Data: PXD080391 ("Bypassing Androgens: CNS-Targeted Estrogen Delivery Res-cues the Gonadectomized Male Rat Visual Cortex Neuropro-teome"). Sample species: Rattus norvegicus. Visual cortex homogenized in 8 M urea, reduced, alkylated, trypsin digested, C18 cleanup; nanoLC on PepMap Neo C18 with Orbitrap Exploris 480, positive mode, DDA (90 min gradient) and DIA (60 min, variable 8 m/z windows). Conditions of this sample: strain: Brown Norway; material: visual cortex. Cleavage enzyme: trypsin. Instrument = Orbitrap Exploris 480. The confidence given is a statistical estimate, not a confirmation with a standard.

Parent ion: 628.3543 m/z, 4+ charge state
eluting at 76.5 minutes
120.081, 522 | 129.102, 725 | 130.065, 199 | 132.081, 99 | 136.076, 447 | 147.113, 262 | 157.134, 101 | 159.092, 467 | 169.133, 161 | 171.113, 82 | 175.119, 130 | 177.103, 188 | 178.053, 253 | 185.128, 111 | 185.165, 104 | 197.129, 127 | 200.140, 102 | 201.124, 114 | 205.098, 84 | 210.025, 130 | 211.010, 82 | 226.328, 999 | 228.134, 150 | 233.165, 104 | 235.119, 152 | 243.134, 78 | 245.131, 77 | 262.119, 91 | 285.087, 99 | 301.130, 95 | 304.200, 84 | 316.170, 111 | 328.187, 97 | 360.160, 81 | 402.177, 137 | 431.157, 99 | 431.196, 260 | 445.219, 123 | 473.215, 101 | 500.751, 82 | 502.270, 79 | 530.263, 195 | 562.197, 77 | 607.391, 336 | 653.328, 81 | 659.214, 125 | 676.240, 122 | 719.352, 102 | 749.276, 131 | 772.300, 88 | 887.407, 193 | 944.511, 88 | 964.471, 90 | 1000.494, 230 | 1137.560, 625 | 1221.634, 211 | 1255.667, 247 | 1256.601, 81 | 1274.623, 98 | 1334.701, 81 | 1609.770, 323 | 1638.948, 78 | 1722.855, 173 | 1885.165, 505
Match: KGSLSTNEFKELVTQQLPHLLK (60%); else another sequence or form (40%)
Precursor neutral mass: 2509.388 Da
Assignments:
y1 147.113
y5 607.391
y5++ 304.200
b9 964.471
b11 1221.634
b12 1334.701
y1-H2O 129.102
b5-H2O++ 228.134
F immonium 120.081
Probable co-eluting peptide: WDEMNILATYHPADKDYGLMK, charge 4, m/z 628.55; its peaks: b3 431.157, b4 562.197, b5 676.240, y10 1137.560, y11 1274.623, y14 1609.770, y15 1722.855